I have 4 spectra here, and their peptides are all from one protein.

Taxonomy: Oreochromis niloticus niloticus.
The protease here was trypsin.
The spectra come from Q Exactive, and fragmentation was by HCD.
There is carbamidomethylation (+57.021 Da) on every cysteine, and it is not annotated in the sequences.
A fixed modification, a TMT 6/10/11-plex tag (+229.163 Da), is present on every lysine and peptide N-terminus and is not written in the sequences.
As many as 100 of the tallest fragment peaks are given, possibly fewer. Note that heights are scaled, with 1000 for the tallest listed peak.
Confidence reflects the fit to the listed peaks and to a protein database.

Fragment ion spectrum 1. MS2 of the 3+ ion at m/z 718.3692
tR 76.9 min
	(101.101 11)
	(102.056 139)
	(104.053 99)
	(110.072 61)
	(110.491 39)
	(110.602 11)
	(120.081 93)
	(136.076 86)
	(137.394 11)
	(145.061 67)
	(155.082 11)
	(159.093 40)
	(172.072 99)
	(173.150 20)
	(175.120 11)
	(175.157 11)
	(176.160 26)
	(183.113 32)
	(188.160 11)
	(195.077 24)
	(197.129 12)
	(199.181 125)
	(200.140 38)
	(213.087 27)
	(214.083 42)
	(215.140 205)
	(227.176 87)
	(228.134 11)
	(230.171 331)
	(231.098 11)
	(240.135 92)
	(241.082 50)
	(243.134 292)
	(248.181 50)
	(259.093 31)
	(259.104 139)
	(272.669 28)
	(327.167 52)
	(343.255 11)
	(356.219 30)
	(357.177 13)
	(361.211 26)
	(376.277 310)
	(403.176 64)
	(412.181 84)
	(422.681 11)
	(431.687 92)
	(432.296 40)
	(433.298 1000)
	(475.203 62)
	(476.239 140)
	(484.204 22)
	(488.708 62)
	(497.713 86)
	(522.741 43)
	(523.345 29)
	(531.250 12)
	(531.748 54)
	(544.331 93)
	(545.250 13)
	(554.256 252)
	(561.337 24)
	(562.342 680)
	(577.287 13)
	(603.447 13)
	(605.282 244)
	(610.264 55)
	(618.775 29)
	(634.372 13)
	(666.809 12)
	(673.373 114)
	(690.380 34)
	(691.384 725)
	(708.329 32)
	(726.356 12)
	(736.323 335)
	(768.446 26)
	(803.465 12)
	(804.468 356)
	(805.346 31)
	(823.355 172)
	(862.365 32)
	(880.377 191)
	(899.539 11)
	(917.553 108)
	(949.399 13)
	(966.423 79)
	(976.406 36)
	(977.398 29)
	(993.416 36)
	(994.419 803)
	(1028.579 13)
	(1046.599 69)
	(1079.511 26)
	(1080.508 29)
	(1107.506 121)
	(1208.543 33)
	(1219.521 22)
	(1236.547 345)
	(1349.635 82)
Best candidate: MDEMSGNIELLEEGK, 99%
Labelled peaks: 102.056: E immonium | 104.053: M immonium | 145.061: internal SG | 172.072: internal GN | 199.181: internal LL-CO | 200.140: internal NI-CO | 215.140: internal IE-CO | 227.176: internal LL | 228.134: internal NI | 230.171: cleaved tag | 231.098: internal EE-CO | 241.082: internal EE-H2O | 243.134: internal IE | 259.093: internal EE | 259.104: internal SGN | 272.669: y3-H2O 2+ | 356.219: internal IEL | 357.177: internal NIE | 361.211: b1 | 376.277: y1 | 433.298: y2 | 476.239: b2 | 544.331: y3-H2O | 562.342: y3 | 577.287: a3 | 605.282: b3 | 673.373: y4-H2O | 691.384: y4 | 708.329: a4 | 736.323: b4 | 804.468: y5 | 805.346: b5-H2O | 823.355: b5 | 862.365: b6-H2O | 880.377: b6 | 899.539: y6-H2O | 917.553: y6 | 966.423: a7 | 976.406: b7-H2O | 977.398: b7-NH3 | 994.419: b7 | 1028.579: y7-H2O | 1046.599: y7 | 1079.511: a8 | 1080.508: a8 isotope | 1107.506: b8 | 1219.521: b9-NH3 | 1236.547: b9 | 1349.635: b10

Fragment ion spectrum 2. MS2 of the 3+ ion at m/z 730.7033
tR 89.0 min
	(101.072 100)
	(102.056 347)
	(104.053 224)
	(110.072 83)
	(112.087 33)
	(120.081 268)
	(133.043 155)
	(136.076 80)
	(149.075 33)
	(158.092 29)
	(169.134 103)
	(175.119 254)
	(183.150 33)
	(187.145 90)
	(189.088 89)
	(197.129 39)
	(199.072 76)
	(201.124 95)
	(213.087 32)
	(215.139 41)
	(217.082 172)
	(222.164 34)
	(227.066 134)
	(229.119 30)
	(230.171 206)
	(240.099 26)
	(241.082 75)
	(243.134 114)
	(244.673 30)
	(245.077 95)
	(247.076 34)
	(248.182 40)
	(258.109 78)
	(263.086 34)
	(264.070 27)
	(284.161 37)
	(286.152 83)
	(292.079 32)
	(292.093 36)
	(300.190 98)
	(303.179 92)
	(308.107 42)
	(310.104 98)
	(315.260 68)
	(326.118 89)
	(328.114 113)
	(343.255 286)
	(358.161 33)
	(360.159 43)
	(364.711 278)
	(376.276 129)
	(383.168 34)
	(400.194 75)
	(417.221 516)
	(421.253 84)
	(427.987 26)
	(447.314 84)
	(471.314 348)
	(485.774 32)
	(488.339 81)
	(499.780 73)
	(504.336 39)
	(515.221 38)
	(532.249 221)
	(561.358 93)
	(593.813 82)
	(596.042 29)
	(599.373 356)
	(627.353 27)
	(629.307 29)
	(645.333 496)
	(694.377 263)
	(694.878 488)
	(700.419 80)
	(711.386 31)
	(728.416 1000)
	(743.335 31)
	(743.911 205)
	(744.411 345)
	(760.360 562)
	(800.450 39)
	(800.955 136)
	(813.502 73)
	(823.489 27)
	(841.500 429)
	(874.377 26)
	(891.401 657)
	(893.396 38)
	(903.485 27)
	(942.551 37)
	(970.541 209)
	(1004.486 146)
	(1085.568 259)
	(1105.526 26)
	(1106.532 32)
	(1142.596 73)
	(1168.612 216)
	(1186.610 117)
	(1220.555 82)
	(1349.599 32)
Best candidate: LQQELEDTLMDLDNQR, 99%
Labelled peaks: 101.072: Q immonium | 102.056: E immonium | 104.053: M immonium | 112.087: R-NH3 immonium | 158.092: y1-NH3 | 175.119: y1 | 187.145: internal TL-CO | 189.088: internal DT-CO | 197.129: internal TL-H2O | 199.072: internal DT-H2O | 201.124: internal DL-CO | 215.139: internal TL | 217.082: internal DT | 227.066: internal ED-H2O | 229.119: internal DL | 230.171: cleaved tag | 240.099: internal QE-H2O | 243.134: internal EL | 245.077: internal ED | 247.076: internal MD | 258.109: internal QE | 286.152: y2-NH3 | 303.179: y2 | 315.260: a1 | 343.255: b1 | 358.161: internal LED | 360.159: internal LMD | 400.194: y3-NH3 | 417.221: y3 | 471.314: b2 | 515.221: y4-NH3 | 532.249: y4 | 599.373: b3 | 645.333: y5 | 700.419: a4 | 711.386: b4-NH3 | 728.416: b4 | 743.335: y6-NH3 | 760.360: y6 | 813.502: a5 | 823.489: b5-H2O | 841.500: b5 | 874.377: y7-NH3 | 891.401: y7 | 942.551: a6 | 970.541: b6 | 1004.486: y8 | 1085.568: b7 | 1105.526: y9 | 1106.532: y9 isotope | 1168.612: b8-H2O | 1186.610: b8 | 1220.555: y10 | 1349.599: y11

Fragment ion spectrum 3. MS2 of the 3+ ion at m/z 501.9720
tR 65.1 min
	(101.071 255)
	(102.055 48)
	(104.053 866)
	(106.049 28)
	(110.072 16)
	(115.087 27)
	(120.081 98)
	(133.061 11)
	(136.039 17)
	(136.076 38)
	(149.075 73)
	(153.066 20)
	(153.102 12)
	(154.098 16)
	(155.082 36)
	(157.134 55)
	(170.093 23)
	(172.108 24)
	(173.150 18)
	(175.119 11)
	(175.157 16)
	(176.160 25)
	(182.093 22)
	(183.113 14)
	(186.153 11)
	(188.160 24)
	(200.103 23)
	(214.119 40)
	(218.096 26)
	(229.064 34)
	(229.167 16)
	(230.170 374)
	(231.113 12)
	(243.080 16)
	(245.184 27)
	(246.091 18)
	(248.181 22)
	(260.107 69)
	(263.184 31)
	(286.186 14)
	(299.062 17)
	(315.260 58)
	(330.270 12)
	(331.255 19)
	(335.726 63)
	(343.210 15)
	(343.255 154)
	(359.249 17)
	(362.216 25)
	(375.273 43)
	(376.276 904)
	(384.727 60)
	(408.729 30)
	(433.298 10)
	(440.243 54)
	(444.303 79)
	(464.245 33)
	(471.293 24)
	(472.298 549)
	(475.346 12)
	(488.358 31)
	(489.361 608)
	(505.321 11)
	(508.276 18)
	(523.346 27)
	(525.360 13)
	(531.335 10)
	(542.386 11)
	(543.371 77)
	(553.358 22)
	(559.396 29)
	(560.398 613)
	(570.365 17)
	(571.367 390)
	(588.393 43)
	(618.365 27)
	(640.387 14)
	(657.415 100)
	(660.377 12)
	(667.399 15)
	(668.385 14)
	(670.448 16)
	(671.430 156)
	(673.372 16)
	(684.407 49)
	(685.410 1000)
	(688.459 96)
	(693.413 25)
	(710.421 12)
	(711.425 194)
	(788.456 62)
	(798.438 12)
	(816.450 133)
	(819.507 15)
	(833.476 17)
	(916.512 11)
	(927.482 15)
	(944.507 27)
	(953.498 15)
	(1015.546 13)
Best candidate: LEVNMQALK, 99%
Labelled peaks: 101.071: Q immonium | 102.055: E immonium | 104.053: M immonium | 172.108: internal QA-CO | 200.103: internal QA | 214.119: internal VN | 218.096: internal NM-CO | 230.170: cleaved tag | 245.184: y2 2+ | 246.091: internal NM | 260.107: internal MQ | 315.260: a1 | 343.255: b1 | 359.249: y1-NH3 | 376.276: y1 | 444.303: a2 | 472.298: b2 | 489.361: y2 | 542.386: y3-H2O | 543.371: a3 | 553.358: b3-H2O | 560.398: y3 | 571.367: b3 | 657.415: a4 | 667.399: b4-H2O | 668.385: b4-NH3 | 670.448: y4-H2O | 671.430: y4-NH3 | 685.410: b4 | 688.459: y4 | 788.456: a5 | 798.438: b5-H2O | 816.450: b5 | 916.512: y6-NH3 | 927.482: b6-NH3 | 944.507: b6 | 1015.546: b7

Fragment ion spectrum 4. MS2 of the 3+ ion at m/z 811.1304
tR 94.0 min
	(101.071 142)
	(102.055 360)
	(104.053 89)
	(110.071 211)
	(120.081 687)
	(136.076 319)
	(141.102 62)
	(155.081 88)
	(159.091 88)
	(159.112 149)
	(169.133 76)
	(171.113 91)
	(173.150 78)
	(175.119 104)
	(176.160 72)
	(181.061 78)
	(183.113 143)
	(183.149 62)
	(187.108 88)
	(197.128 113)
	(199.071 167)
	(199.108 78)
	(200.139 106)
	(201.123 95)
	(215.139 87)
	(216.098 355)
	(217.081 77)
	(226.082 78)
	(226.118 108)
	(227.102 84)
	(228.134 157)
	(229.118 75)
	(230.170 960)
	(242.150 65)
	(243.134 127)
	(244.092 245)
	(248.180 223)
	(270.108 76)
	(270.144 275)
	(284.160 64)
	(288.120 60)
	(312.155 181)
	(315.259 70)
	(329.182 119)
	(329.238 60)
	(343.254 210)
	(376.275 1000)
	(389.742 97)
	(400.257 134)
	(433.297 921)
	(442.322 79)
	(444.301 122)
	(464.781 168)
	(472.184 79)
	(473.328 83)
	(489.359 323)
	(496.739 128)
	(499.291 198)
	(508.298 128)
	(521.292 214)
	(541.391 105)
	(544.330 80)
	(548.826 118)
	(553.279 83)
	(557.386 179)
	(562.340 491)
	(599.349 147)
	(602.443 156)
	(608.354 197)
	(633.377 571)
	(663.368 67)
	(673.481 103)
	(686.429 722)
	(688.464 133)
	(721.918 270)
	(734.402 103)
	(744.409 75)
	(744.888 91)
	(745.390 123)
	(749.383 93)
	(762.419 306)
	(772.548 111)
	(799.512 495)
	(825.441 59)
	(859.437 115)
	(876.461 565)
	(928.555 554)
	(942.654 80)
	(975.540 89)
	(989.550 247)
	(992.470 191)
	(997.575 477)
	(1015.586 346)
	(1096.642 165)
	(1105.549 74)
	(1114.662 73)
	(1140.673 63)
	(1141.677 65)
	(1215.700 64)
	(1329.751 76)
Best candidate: ITIELESVTNLLNEAEGK, 99%
Labelled peaks: 102.055: E immonium | 159.112: internal SV-CO | 183.113: internal VT-H2O | 187.108: internal SV | 197.128: internal TI-H2O | 199.071: internal ES-H2O | 200.139: internal NL-CO | 201.123: internal VT | 215.139: internal TI | 216.098: internal TN | 217.081: internal ES | 226.082: internal NE-H2O | 228.134: internal NL | 230.170: cleaved tag | 243.134: internal IE | 244.092: internal NE | 315.259: a1 | 329.182: internal TNL | 343.254: b1 | 376.275: y1 | 433.297: y2 | 444.301: b2 | 544.330: y3-H2O | 557.386: b3 | 562.340: y3 | 633.377: y4 | 663.368: y16 3+ | 686.429: b4 | 744.409: y5-H2O | 745.390: y5-NH3 | 762.419: y5 | 799.512: b5 | 859.437: y6-NH3 | 876.461: y6 | 928.555: b6 | 989.550: y7 | 997.575: b7-H2O | 1015.586: b7 | 1096.642: b8-H2O | 1114.662: b8 | 1215.700: b9 | 1329.751: b10

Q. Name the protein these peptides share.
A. Myosin, heavy chain 11a, smooth muscle (MYH11, A0A669CGZ8).